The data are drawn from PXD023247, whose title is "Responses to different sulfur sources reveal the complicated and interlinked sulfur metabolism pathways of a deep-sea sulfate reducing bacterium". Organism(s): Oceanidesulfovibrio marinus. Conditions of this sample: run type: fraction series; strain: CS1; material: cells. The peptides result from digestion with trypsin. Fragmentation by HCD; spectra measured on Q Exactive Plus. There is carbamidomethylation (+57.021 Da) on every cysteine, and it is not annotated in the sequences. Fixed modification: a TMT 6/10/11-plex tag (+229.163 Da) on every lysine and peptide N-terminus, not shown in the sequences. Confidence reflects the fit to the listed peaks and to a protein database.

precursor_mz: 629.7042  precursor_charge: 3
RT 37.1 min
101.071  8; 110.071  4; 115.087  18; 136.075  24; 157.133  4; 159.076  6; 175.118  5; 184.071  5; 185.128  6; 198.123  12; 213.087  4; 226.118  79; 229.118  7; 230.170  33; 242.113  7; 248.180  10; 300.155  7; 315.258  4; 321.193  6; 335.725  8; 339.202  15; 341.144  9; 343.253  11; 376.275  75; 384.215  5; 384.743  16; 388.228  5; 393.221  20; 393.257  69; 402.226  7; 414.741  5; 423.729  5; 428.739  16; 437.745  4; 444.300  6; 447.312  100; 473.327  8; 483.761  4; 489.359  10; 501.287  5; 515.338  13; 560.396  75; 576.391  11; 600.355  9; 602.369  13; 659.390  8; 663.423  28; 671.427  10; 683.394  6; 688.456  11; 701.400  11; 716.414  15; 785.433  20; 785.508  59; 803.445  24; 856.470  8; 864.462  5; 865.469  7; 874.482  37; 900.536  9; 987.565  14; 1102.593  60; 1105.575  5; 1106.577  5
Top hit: ITASGGSALDPQLAK
P(correct): 99%
Formula: C77[13C]8H145N19[15N]2O26
Precursor mass error: +1.5 ppm
Share of listed intensity explained: 76%
Precursor neutral mass: 1886.091 Da
Stretches of unproven order: none
What each peak is:
- 376.275: y1
- 447.312: y2
- 560.396: y3
- 688.456: y4
- 785.508: y5
- 393.257: y5 2+
- 900.536: y6
- 343.253: b1
- 444.300: b2
- 515.338: b3
- 602.369: b4
- 659.390: b5
- 716.414: b6
- 803.445: b7
- 874.482: b8
- 987.565: b9
- 1102.593: b10
- 671.427: y4-NH3
- 384.743: y5-NH3 2+
- 785.433: b7-H2O
- 856.470: b8-H2O
- 315.258: a1
- 157.133: int AL-CO
- 159.076: int AS
- 185.128: int AL
- 198.123: int PQ-CO
- 213.087: int DP
- 226.118: int PQ
- 229.118: int LD
- 300.155: int ALD
- 339.202: int PQL
- 341.144: int DPQ
- 101.071: imm. Q
- 230.170: tag ion